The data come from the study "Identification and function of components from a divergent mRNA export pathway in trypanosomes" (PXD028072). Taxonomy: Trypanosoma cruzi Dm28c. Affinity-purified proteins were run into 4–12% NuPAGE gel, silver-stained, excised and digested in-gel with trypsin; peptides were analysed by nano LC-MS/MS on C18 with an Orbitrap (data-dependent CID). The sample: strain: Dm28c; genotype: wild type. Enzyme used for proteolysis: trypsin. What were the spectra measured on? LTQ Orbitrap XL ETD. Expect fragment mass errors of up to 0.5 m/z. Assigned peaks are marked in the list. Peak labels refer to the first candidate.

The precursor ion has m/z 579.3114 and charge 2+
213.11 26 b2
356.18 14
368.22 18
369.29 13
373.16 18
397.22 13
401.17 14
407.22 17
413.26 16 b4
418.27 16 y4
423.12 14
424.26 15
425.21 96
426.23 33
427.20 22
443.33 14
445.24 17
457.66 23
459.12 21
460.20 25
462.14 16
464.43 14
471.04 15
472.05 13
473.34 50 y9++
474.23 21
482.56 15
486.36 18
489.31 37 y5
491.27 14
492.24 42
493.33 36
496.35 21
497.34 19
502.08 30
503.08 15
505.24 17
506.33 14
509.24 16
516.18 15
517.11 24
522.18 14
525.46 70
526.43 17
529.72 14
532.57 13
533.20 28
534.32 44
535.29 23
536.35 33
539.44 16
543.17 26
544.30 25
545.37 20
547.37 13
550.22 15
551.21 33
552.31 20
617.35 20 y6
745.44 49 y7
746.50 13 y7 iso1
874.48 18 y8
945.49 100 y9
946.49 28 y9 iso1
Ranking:
- VLAEQQAEAAK	99%
Mods: none; Elemental formula: C49H84N14O18; Calculated monoisotopic mass: 1156.6088 Da; Mass error: -0.5 ppm; Explained intensity: 24%; Organism: Trypanosoma cruzi